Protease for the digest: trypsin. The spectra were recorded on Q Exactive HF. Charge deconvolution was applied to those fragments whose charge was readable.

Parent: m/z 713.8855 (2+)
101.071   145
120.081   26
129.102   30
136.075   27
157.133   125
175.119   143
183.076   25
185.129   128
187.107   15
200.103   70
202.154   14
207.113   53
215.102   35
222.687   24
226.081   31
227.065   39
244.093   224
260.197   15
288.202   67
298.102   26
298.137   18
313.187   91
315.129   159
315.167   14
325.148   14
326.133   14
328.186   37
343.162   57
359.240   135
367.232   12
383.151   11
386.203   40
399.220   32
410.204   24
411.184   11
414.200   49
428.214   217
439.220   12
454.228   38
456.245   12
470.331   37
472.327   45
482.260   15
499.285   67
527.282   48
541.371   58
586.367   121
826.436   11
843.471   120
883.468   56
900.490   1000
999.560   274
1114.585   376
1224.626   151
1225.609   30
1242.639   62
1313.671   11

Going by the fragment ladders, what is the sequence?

The precursor at m/z 713.8855, charge 2+, has a neutral mass of 1425.756 Da.

y ladder (C-terminus first), start = water + proton (19.018):
y1 175.119: +156.101 = R
y2 288.202: +113.083 = L/I
y3 359.240: +71.038 = A
y4 472.327: +113.087 = L/I
y5 586.367: +114.040 = N
y7 843.471: +257.104 = tentatively A + W, or E + Q, order unknown
y8 900.490: +57.019 = G
y9 999.560: +99.070 = V
y10 1114.585: +115.025 = D
y11 1242.639: +128.054 = Q
y12 1313.671: +71.032 = A
Last y ion to whole peptide (MH+): 113.09 = L/I

b ladder (N-terminus first), start = proton (1.007):
b2 185.129: +184.122 = tentatively A + L/I, order unknown
b3 313.187: +128.058 = Q
b4 428.214: +115.027 = D
b5 527.282: +99.068 = V

Reading, N- to C-terminus: LAQDVG{257.104}NLALR (unresolved stretches are given as masses). Mass does not tell L from I, so L stands for either.

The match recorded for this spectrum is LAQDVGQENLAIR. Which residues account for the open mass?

QE weighs 257.101, for the gap of 257.104.
Total: 1425.758 Da calculated, 1425.756 Da from the precursor.

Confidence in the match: 99%
Ions assigned: {"101.07": "imm Q", "157.13": "a2+", "175.12": "y1+", "185.13": "b2+", "187.11": "internal DV-CO", "200.10": "internal AQ", "215.10": "internal DV", "244.09": "internal QD", "288.20": "y2+", "313.19": "b3+", "315.13": "internal AQD", "343.16": "internal QDV", "359.24": "y3+", "410.20": "b4-H2O+", "411.18": "b4-NH3+", "414.20": "internal AQDV", "428.21": "b4+", "472.33": "y4+", "499.29": "a5+", "527.28": "b5+", "586.37": "y5+", "826.44": "y7-NH3+", "843.47": "y7+", "883.47": "y8-NH3+", "900.49": "y8+", "999.56": "y9+", "1114.59": "y10+", "1224.63": "y11-H2O+", "1225.61": "y11-NH3+", "1242.64": "y11+", "1313.67": "y12+"}